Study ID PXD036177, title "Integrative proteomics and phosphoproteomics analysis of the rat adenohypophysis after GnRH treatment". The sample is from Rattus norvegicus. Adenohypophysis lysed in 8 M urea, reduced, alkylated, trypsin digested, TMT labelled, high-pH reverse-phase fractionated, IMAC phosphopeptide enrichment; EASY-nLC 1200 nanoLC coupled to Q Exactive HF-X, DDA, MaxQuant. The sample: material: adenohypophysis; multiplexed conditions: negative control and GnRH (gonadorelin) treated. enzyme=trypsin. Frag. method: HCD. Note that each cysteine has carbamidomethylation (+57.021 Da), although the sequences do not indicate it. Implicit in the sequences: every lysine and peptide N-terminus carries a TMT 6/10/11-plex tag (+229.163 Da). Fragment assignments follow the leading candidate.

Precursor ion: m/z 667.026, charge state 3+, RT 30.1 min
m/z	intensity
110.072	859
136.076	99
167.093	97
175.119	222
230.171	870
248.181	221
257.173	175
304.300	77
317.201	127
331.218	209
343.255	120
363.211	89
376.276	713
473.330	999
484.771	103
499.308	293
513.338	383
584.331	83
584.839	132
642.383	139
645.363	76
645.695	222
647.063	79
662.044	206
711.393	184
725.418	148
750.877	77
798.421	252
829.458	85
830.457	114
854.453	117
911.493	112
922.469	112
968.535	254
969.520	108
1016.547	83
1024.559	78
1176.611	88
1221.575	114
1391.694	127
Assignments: immonium H = 110.072; tag ion = 230.171; y2^2 = 257.173; b1 = 331.218; y1 = 376.276; b3 = 499.308; y2 = 513.338; y3 = 642.383; prec-CH4SO^3 = 645.695; b5 = 711.393; y4-CH4SO = 725.418; y11^2 = 750.877; b6 = 798.421; y5-CH4SO = 854.453; b7 = 911.493; b8 = 968.535; y7-CH4SO = 1024.559
Top hit: TPAPDSLGLEM[+15.9949]EHK 99%
Mods: oxidation on M11
Formula: C81[13C]8H145N19[15N]2O28S
Bond coverage: 9 of 13
Source protein: Protein prenyltransferase alpha subunit repeat containing 1 (Ptar1, D3ZWG9)
Position in protein: 466-479
Observed mass: 1998.056 Da
Order not fixed by the main ion series: P2-A3, P4-D5, L9-M11